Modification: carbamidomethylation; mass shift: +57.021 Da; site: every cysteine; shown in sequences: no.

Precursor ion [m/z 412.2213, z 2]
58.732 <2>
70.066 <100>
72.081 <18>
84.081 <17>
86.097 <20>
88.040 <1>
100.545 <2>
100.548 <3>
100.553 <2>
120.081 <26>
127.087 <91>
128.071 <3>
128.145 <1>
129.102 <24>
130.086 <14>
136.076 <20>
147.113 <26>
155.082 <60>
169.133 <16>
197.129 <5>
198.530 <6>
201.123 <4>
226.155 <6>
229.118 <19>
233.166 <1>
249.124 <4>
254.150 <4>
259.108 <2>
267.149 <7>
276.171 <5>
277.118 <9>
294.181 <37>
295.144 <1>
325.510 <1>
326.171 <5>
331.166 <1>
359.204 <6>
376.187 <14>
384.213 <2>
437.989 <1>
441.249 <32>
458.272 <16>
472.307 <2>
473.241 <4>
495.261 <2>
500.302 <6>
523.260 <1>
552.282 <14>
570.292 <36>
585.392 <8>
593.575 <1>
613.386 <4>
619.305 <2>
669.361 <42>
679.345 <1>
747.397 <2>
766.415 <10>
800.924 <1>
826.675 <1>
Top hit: GPVEFFK (secure, 99%)
Calculated monoisotopic mass: 822.4276 Da
Precursor error: +0.6 ppm
Explained intensity: 85%
Organism: Schistosoma mansoni
Order not shown by the fragments: none
Peak assignments: 147.113 -> y1; 294.181 -> y2; 441.249 -> y3; 570.292 -> y4; 669.361 -> y5; 766.415 -> y6; 155.082 -> b2; 254.150 -> b3; 129.102 -> y1-H2O; 130.086 -> y1-NH3; 276.171 -> y2-H2O; 552.282 -> y4-H2O; 127.087 -> a2; 226.155 -> a3; 169.133 -> internal PV-CO; 197.129 -> internal PV; 201.123 -> internal VE-CO; 229.118 -> internal VE; 249.124 -> internal EF-CO; 259.108 -> internal EF-H2O; 267.149 -> internal FF-CO; 277.118 -> internal EF; 295.144 -> internal FF; 326.171 -> internal PVE; 376.187 -> internal VEF; 473.241 -> internal PVEF; 70.066 -> immonium P; 72.081 -> immonium V; 84.081 -> immonium K-NH3; 120.081 -> immonium F

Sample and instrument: The sample under study is from Schistosoma mansoni. Conditions of this sample: material: esophageal fragment; time: adult, 45 days after mouse infection. Proteins were cut into peptides with trypsin.